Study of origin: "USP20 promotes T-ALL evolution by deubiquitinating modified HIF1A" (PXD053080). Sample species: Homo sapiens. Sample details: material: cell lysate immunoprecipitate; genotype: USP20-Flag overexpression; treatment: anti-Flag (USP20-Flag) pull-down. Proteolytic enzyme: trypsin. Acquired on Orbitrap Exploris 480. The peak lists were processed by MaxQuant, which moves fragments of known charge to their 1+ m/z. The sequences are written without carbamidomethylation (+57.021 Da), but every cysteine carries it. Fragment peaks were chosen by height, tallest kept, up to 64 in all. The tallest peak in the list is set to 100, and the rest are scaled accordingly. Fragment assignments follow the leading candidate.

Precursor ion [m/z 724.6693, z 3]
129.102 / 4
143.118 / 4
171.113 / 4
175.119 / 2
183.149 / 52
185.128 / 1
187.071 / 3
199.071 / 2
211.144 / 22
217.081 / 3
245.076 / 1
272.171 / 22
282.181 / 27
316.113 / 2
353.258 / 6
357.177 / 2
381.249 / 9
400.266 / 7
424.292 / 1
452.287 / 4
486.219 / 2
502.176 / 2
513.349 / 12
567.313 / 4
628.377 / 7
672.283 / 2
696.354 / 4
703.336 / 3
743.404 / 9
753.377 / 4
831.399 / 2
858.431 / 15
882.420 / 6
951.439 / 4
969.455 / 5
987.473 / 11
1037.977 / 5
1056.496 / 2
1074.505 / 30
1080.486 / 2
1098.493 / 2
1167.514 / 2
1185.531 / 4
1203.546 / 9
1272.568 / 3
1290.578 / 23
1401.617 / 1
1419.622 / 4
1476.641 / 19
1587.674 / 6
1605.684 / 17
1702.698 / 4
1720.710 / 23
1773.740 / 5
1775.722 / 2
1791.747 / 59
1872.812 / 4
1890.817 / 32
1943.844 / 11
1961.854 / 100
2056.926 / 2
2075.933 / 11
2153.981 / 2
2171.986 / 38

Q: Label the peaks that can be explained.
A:
AV-CO internal: 143.118
AV internal: 171.113
y1+: 175.119
a2+: 183.149
IA internal: 185.128
AD internal: 187.071
ES-H2O internal: 199.071
b2+: 211.144
ES internal: 217.081
DE internal: 245.076
y2+: 272.171
b3+: 282.181
ADE internal: 316.113
AVAD internal: 357.177
b4+: 381.249
y3+: 400.266
a5+: 424.292
b5+: 452.287
y4+: 513.349
b6+: 567.313
y5+: 628.377
b7+: 696.354
y6+: 743.404
b8+: 753.377
y7+: 858.431
b9+: 882.420
b10-H2O+: 951.439
b10+: 969.455
y8+: 987.473
y19++: 1037.977
y9-H2O+: 1056.496
y9+: 1074.505
b11-H2O+: 1080.486
b11+: 1098.493
b12-H2O+: 1167.514
b12+: 1185.531
y10+: 1203.546
y11-H2O+: 1272.568
y11+: 1290.578
y12-H2O+: 1401.617
y12+: 1419.622
y13+: 1476.641
y14-H2O+: 1587.674
y14+: 1605.684
y15-H2O+: 1702.698
y15+: 1720.710
y16-H2O+: 1773.740
y16+: 1791.747
y17-H2O+: 1872.812
y17+: 1890.817
y18-H2O+: 1943.844
y18+: 1961.854
y19-H2O+: 2056.926
p+: 2171.986

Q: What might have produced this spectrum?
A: {"PIAVADEGESESEDDDLKPR": "99%"}

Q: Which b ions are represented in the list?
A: b2, b3, b4, b5, b6, b7, b8, b9, b10, b11 and b12.

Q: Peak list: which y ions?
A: y1, y2, y3, y4, y5, y6, y7, y8, y9, y10, y11, y12, y13, y14, y15, y16, y17, y18 and y19.

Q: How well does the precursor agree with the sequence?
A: We calculate m/z 724.6695, so the error is -0.2 ppm.

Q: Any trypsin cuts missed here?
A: No, none.